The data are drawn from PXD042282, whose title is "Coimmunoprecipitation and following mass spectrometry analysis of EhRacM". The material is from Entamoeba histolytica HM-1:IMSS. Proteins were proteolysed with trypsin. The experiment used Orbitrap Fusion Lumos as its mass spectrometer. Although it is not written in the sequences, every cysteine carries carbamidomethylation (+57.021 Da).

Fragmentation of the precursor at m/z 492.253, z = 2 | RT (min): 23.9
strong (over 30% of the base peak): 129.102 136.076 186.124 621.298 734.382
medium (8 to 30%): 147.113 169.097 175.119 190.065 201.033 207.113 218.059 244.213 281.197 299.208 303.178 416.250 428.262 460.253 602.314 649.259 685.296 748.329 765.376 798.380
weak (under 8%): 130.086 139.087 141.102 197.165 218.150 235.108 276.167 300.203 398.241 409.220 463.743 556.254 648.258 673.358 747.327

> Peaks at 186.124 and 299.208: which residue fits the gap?
With a residue mass of 113.084, leucine or isoleucine (L/I) matches the gap of 113.084.

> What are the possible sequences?
GKIEM[Oxidation]YAR
Confidence: very high, 99%

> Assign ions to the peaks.
y6-CH4SO (734.38) | b2 (186.12) | immonium Y (136.08) | y5-CH4SO (621.30) | y6 (798.38) | y5 (685.30) | y1 (175.12) | b3 (299.21) | precursor-CH4SO++ (460.25) | b2-NH3 (169.10) | b3-H2O (281.20) | y4 (556.25) | y7++ (463.74) | y3 (409.22)

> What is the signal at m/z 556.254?
What appears at m/z 556.254 is y4, namely the last 4 residues (MYAR), charge 1+.

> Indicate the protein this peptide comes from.
Malate dehydrogenase, putative (EHI_092450, C4LV07), residues 190 to 197.

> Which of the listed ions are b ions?
b2 and b3.

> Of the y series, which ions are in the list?
y1, y3, y4, y5, y6 and y7.